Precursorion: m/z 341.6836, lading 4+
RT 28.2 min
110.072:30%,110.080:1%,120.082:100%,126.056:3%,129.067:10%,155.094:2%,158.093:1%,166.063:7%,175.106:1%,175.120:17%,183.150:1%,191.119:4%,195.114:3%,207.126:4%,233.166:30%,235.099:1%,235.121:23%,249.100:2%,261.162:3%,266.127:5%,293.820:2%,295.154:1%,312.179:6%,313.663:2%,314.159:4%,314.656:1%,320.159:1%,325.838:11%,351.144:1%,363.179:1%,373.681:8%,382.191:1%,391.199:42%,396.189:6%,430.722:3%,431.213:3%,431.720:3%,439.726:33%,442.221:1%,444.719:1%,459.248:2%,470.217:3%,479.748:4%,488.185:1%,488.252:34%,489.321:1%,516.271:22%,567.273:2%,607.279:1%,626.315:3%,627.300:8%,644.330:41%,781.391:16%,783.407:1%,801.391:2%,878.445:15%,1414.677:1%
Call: GAFLPPHQGFHR (99%)
Formula: C64H90N20O14 | Precursor error: +7.9 ppm | Share of listed intensity explained: 88% | Backbone bonds with an ion: 9 of 11 | Protein match: Arylsulfatase A (ARSA, P15289) | Location: 132-143 | Taxon: Homo sapiens | Neutral mass: 1362.705 Da | Residues whose order the peaks leave open: G1-A2, F3-L4
Annotated peaks:
- imm. H, 110.072
- imm. F, 120.082
- b2+, 129.067
- y1-NH3+, 158.093
- y1+, 175.120
- internal PP, 195.114
- internal PH-CO, 207.126
- internal FL-CO, 233.166
- internal PH, 235.121
- internal FL, 261.162
- internal HQ, 266.127
- y2-NH3+, 295.154
- y2+, 312.179
- y5-NH3++, 314.159
- y8+++, 325.838
- internal PHQ, 363.179
- y6++, 391.199
- y7-NH3++, 431.213
- y7++, 439.726
- y3-NH3+, 442.221
- y3+, 459.248
- internal HQGF, 470.217
- y8++, 488.252
- y4+, 516.271
- internal PHQGF, 567.273
- y5-NH3+, 627.300
- y5+, 644.330
- y6+, 781.391
- y7+, 878.445

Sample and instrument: The sample was taken from Homo sapiens. Note that fragmentation was by HCD.